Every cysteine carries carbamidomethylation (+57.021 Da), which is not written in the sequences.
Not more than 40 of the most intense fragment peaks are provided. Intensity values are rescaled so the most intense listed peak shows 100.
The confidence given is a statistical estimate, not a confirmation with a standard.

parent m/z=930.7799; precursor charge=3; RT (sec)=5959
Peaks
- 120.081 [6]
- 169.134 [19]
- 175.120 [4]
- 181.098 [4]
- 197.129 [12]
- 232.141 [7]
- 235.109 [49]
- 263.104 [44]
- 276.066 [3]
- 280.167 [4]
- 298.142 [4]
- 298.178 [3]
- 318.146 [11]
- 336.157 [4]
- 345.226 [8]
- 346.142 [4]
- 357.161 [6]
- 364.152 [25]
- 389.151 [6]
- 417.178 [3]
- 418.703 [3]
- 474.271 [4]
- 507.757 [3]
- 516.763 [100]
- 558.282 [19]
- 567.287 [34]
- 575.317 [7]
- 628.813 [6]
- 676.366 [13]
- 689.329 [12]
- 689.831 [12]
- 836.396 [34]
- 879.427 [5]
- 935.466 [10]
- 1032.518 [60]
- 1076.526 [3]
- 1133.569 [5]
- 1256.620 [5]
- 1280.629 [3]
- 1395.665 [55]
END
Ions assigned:
* 175.120 = y1
* 232.141 = y2
* 345.226 = y3
* 474.271 = y4
* 575.317 = y5
* 676.366 = y6
* 836.396 = y7
* 418.703 = y7++
* 935.466 = y8
* 1032.518 = y9
* 516.763 = y9++
* 1133.569 = y10
* 567.287 = y10++
* 1280.629 = y11
* 507.757 = y9-H2O++
* 689.831 = b12-NH3++
* 169.134 = internal PV-CO
* 197.129 = internal PV
* 235.109 = internal FS
* 263.104 = internal DF
* 280.167 = internal TPV-H2O
* 298.178 = internal TPV
* 346.142 = internal DFT-H2O
* 357.161 = internal PVC
* 364.152 = internal DFT
* 389.151 = internal DSW
* 120.081 = immonium F
Putative peptide: [Acetyl]-GDSWGILFSHPRDFTPVCTTELGR
Chance of being right: 90%
Modified residues: acetylation on the N-terminus; Molecular formula: C124H184N34O38S; Intensity explained: 78%; Protein match: Peroxiredoxin-6 (PRDX6, P30041); Position in protein: 30-53; Protein's organism: Homo sapiens; Stretches of unproven order: G1-D13

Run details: Source organism: Homo sapiens. The sample: method: Q Exactive, LC-MS/MS. For these spectra the fragmentation method was HCD.